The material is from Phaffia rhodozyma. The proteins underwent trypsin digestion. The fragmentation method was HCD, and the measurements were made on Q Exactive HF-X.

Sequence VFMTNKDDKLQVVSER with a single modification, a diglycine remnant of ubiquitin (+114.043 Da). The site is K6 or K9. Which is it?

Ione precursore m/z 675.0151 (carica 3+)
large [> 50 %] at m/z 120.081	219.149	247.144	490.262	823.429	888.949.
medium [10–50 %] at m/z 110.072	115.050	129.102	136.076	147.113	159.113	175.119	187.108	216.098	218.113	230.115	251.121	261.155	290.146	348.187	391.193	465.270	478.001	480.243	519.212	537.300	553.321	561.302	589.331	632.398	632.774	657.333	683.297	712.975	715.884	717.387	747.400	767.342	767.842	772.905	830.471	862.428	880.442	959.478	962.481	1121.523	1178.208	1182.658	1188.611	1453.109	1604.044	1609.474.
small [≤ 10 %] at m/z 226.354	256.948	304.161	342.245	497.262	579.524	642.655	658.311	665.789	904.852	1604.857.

Supporting ion data: y9++ at 537.300 and y10+ at 1188.611. Fit: K6, not K9. The modified residue is K6: VFMTNK[+114.0429]DDKLQVVSER.

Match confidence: 0.99
Fragment ions: {"immonium F": 120.081, "internal-VS-CO": 159.113, "y1+": 175.119, "internal-VS": 187.108, "internal-TN": 216.098, "a2+": 219.149, "b2+": 247.144, "y2+": 304.161, "y3+": 391.193, "y4+": 490.262, "y9++": 537.300, "y5+": 589.331, "y11++": 715.884, "y6+": 717.387, "y12++": 772.905, "y13++": 823.429, "y7+": 830.471, "y14-NH3++": 880.442, "y14++": 888.949, "y15++": 962.481, "y10+": 1188.611}